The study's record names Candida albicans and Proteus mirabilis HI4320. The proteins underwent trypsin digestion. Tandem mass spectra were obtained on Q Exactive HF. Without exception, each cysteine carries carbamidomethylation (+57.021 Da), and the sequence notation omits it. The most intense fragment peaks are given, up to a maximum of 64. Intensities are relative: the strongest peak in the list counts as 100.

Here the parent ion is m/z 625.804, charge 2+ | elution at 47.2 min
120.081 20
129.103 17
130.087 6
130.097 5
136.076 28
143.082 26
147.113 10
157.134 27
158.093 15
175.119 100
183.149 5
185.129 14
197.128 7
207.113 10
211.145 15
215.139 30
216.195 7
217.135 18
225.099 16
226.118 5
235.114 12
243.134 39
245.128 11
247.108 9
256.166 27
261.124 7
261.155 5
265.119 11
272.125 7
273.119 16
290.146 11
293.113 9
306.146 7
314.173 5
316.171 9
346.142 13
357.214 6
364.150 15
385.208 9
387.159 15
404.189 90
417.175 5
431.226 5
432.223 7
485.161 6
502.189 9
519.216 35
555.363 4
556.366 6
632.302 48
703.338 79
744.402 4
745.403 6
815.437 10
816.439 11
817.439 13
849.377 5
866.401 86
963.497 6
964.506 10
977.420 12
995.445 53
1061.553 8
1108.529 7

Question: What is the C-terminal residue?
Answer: Residue: arginine (R).

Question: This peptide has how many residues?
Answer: Number of residues: 11.

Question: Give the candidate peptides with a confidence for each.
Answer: AAIEYAIDNDR
How sure: 99%

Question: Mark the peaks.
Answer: 136.076 -> imm Y; 143.082 -> b2+; 157.134 -> int(AI-CO); 158.093 -> y1-NH3+; 175.119 -> y1+; 185.129 -> int(AI); 215.139 -> int(IE-CO); 243.134 -> int(IE); 256.166 -> b3+; 265.119 -> int(EY-CO); 273.119 -> y2-NH3+; 290.146 -> y2+; 293.113 -> int(EY); 314.173 -> int(AIE); 346.142 -> int(EYA-H2O); 357.214 -> a4+; 364.150 -> int(EYA); 385.208 -> b4+; 387.159 -> y3-NH3+; 404.189 -> y3+; 502.189 -> y4-NH3+; 519.216 -> y4+; 632.302 -> y5+; 703.338 -> y6+; 849.377 -> y7-NH3+; 866.401 -> y7+; 995.445 -> y8+; 1108.529 -> y9+

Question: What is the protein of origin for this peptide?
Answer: Isocitrate dehydrogenase [NADP] (icd, B4EVG5, Proteus mirabilis), residues 213 to 223.

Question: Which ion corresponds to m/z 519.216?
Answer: The peak at m/z 519.216 is assigned to y4+, which represents the last 4 residues (DNDR), charge 1+.

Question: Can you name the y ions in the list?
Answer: y1, y2, y3, y4, y5, y6, y7, y8 and y9.